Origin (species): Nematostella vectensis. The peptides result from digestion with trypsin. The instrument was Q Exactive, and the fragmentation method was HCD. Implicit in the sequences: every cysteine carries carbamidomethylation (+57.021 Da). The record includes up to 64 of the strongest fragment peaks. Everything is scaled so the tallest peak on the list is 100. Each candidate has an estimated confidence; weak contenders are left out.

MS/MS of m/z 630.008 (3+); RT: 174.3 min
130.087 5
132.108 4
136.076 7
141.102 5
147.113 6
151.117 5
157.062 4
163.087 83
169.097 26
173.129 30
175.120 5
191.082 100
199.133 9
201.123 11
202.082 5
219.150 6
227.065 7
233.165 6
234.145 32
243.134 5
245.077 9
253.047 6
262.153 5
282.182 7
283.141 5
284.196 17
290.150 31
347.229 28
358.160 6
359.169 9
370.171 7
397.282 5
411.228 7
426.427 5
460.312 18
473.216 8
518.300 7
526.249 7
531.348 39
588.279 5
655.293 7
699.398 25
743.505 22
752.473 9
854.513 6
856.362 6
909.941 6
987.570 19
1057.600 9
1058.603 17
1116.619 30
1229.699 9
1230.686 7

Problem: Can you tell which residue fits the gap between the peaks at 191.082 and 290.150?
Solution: Taking the difference yields 99.068, in agreement with valine (V), residue mass 99.068.

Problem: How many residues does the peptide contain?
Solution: Number of residues: 17.

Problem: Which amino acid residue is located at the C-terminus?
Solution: K, lysine.

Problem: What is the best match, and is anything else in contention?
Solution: [+43.0058]-FVSNPAIEDEIVALLSK (prob. 90%)

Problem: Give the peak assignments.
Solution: {"b1": 191.082, "a1": 163.087, "y5": 531.348, "y2": 234.145, "b2": 290.150, "int LS-CO": 173.129, "y10": 1116.619, "y3": 347.229, "int PA": 169.097, "y13²⁺": 699.398, "y7": 743.505, "y9": 987.570, "y4": 460.312, "int IVA": 284.196, "int LS": 201.123, "y11": 1229.699, "int ED": 245.077, "b3-H2O": 359.169, "b4-H2O": 473.216, "int PAIED": 526.249, "int SNPA": 370.171, "int PAI": 282.182, "int PAIEDE": 655.293, "int ED-H2O": 227.065, "y1": 147.113, "int IED": 358.160, "int PA-CO": 141.102, "int IVAL": 397.282, "int SN": 202.082, "a2": 262.153, "b5": 588.279, "y1-NH3": 130.087, "int NPA": 283.141, "int IE": 243.134}